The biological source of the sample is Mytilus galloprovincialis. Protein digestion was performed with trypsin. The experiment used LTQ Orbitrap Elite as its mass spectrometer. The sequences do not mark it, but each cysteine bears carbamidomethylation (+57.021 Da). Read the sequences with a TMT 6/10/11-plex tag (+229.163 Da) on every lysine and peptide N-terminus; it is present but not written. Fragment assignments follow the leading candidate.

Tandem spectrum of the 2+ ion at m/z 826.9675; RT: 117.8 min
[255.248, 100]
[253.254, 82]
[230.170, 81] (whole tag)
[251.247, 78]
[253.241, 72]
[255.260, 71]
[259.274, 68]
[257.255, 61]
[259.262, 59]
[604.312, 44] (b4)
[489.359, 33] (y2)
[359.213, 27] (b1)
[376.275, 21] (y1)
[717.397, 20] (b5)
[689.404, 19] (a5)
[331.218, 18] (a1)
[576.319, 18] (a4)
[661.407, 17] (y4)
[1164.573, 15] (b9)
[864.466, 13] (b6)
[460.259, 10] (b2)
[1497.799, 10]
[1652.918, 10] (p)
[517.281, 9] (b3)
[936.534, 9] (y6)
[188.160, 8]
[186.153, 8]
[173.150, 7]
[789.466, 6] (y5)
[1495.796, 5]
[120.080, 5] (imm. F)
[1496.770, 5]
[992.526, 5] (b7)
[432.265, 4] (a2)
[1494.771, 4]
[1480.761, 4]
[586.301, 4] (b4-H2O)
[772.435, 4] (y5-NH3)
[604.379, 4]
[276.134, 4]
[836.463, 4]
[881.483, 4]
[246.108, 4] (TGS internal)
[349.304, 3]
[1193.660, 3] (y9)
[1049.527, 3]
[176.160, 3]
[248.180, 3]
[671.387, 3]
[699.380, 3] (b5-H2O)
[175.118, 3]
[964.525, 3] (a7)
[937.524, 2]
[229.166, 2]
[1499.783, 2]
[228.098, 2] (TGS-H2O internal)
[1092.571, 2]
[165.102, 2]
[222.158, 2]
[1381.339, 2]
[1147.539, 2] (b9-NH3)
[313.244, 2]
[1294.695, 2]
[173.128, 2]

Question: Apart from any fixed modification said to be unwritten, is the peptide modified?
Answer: No.

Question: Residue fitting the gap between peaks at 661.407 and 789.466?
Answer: The step is 128.059; glutamine (Q) has residue mass 128.059 and matches it.

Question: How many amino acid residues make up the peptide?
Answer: Residues: 11.

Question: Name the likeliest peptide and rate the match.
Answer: ETGSIFQGDLK (99%)

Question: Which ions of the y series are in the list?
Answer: y1, y2, y4, y5, y6 and y9.

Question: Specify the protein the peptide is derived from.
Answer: Cation-dependent mannose-6-phosphate receptor (MGAL_10B022911, A0A8B6E012), residues 107 to 117.